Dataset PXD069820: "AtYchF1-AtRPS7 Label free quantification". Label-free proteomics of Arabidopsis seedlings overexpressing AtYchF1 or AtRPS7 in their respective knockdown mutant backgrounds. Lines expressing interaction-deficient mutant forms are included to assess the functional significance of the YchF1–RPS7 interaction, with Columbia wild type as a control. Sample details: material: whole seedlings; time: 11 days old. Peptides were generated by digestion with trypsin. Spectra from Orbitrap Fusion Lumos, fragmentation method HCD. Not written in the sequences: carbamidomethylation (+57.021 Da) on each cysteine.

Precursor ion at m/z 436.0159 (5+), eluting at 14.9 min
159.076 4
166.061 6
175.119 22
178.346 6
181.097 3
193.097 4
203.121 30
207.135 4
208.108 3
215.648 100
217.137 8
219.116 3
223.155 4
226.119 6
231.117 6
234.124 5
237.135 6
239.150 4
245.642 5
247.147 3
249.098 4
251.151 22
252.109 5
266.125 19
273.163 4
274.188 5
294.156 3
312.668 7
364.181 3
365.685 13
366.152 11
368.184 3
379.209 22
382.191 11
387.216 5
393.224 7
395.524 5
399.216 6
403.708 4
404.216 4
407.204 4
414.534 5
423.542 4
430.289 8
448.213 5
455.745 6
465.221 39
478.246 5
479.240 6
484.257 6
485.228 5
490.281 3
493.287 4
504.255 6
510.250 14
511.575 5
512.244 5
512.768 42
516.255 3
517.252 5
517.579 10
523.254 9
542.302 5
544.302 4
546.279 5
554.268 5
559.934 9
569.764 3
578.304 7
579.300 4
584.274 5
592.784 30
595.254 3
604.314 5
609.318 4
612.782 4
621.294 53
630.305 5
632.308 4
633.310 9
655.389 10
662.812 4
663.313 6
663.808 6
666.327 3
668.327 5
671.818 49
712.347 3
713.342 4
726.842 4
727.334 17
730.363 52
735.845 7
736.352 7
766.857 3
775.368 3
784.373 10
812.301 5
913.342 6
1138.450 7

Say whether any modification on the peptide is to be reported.
None to report.

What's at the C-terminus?
Arginine, symbol R.

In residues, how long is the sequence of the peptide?
Residue count: 19.

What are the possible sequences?
VMIHQPQTGCGGHVEDVRR (high, 99%)

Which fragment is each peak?
175.119 = y1+, 430.289 = y3+, 215.648 = y3++, 273.163 = y4++, 387.216 = y6++, 455.745 = y7++, 484.257 = y8++, 512.768 = y9++, 592.784 = y10++, 395.524 = y10+++, 621.294 = y11++, 414.534 = y11+++, 671.818 = y12++, 448.213 = y12+++, 735.845 = y13++, 784.373 = y14++, 523.254 = y14+++, 231.117 = b2+, 609.318 = b5+, 207.135 = y3-NH3++, 504.255 = y9-NH3++, 584.274 = y10-NH3++, 612.782 = y11-NH3++, 662.812 = y12-H2O++, 726.842 = y13-H2O++, 727.334 = y13-NH3++, 775.368 = y14-H2O++, 203.121 = a2+, 159.076 = int(TG), 223.155 = int(IH-CO), 226.119 = int(QP), 251.151 = int(IH), 252.109 = int(GGH), 266.125 = int(HQ), 379.209 = int(IHQ), 382.191 = int(MIH), 510.250 = int(MIHQ), 663.313 = y12-H2O++ M+1, 736.352 = y13++ M+1
Apparently also in the isolation window: VHGVPM(ox)STATMR (3+), giving 237.135 = b2+, 294.156 = b3+, 393.224 = b4+, 407.204 = y3+, 478.246 = y4+, 490.281 = b5+, 666.327 = y6+